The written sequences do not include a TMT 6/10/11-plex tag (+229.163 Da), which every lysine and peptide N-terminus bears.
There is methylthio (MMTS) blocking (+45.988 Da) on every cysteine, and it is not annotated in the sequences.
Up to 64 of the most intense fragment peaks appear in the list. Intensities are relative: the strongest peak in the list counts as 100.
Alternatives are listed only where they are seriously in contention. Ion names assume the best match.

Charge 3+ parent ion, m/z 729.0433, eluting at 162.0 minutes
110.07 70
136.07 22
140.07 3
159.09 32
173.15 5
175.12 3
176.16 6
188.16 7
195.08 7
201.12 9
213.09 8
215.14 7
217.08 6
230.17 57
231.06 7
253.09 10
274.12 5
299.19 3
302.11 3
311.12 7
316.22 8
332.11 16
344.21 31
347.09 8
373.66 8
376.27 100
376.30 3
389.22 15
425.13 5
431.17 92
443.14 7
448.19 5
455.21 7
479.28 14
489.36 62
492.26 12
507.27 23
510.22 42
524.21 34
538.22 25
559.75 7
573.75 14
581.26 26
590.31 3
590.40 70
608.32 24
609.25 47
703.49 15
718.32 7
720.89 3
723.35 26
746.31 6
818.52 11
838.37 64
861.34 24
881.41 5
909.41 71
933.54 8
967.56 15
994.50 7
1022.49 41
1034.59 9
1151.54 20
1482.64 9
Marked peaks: 136.07 (immonium Y), 215.14 (int LT), 217.08 (int TD), 230.17 (cleaved tag), 231.06 (int DD), 316.22 (a1), 332.11 (int TDD), 344.21 (b1), 376.27 (y1), 479.28 (a2), 489.36 (y2), 507.27 (b2), 590.31 (b3-H2O), 590.40 (y3), 608.32 (b3), 703.49 (y4), 723.35 (b4), 818.52 (y5), 838.37 (b5), 881.41 (a6), 909.41 (b6), 933.54 (y6), 994.50 (a7), 1022.49 (b7), 1034.59 (y7), 1151.54 (b8), 1482.64 (b11)
Possible peptides:
  NYTDDAIETDDLTIK - 0.99
Modifications: only the fixed ones | Elemental formula: C89[13C]8H155N19[15N]2O35 | Monoisotopic mass: 2184.1204 Da | Backbone bonds with an ion: 14 of 14 | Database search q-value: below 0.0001 | Measured neutral mass: 2184.108 Da | Order not fixed by the main ion series: none

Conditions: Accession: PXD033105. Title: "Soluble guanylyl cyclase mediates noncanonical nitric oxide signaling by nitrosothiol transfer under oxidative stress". Species in the dataset: Mus musculus and Rattus norvegicus. The proteins underwent trypsin digestion. Spectra from Q Exactive HF.